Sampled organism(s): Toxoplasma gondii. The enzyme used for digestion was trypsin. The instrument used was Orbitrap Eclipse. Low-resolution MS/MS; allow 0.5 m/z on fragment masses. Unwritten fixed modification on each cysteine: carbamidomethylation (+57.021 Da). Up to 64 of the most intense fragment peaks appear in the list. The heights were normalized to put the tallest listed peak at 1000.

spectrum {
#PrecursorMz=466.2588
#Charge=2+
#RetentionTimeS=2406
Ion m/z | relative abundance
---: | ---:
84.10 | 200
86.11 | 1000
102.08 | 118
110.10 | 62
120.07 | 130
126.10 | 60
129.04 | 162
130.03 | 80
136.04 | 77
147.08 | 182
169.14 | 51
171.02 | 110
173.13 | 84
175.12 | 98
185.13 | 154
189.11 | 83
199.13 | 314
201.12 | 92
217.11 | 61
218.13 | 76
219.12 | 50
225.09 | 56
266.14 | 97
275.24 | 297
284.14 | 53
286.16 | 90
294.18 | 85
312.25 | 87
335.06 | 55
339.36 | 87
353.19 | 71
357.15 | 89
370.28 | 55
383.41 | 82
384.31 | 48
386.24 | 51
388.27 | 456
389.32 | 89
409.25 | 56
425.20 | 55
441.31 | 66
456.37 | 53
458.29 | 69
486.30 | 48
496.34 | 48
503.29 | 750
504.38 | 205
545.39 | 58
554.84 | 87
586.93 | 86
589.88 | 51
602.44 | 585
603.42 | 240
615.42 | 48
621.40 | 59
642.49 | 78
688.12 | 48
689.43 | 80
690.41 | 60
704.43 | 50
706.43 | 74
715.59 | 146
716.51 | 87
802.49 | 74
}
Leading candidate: ESLVDLGAK
Est. probability: 99%
Error: +0.9 ppm
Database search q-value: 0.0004
Organism: Toxoplasma gondii
Peak labels: 86.11 [Imm-L/I], 102.08 [a1], 129.04 [y1-H2O], 147.08 [y1], 189.11 [a2], 199.13 [b2-H2O], 201.12 [y2-NH3], 217.11 [b2], 218.13 [y2], 275.24 [y3], 312.25 [b3-H2O], 370.28 [y4-H2O], 388.27 [y4], 389.32 [y4 iso1], 486.30 [y5-NH3], 503.29 [y5], 504.38 [y5 iso1], 602.44 [y6], 603.42 [y6 iso1], 715.59 [y7], 716.51 [y7 iso1], 802.49 [y8]